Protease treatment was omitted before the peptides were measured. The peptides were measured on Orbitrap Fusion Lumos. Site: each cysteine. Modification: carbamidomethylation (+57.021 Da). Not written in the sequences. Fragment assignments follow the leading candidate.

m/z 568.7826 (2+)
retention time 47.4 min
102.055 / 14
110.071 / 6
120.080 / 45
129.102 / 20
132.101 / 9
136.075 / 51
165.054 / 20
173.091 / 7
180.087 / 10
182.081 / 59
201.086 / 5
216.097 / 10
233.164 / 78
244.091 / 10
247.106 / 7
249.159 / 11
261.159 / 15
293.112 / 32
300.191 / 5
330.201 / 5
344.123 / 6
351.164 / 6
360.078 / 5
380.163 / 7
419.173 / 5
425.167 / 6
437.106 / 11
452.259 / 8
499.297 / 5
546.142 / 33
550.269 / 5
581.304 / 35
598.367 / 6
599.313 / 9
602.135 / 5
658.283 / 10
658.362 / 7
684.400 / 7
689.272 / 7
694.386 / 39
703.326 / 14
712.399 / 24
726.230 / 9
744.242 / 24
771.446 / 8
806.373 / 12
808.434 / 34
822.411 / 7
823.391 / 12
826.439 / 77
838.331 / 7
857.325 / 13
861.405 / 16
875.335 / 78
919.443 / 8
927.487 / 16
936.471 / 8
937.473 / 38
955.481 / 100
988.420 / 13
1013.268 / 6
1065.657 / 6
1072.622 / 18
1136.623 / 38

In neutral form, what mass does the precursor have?
From (m/z − 1.00728) × 2 we get 1135.551 Da.

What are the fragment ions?
182.081 is y(1) +Y; 425.167 is y(3) +NE; 823.391 is y(6) +REL; 936.471 is y(7) +I; 201.086 is b(2) +EA; 599.313 is b(5) +IRE; 712.399 is b(6) +L; 826.439 is b(7) +N; 955.481 is b(8) +E; 293.112 is y(2)-H2O; 919.443 is y(7)-NH3; 452.259 is b(4)-H2O; 581.304 is b(5)-H2O; 694.386 is b(6)-H2O; 808.434 is b(7)-H2O; 937.473 is b(8)-H2O; 102.055 is a(1); 173.091 is a(2); 684.400 is a(6); 927.487 is a(8); 216.097 is internal NE-CO; 244.091 is internal NE; 136.075 is immonium Y

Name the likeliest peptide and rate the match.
{"EAIRELNEY": "99%"}

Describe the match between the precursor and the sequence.
-0.3 ppm, based on a calculated m/z of 568.7828.

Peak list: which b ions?
b2, b5, b6, b7 and b8.

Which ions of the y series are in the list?
y1, y3, y6 and y7.

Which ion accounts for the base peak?
The peak at m/z 955.481 comes from b(8), that is, the first 8 residues (EAIRELNE), charge 1+.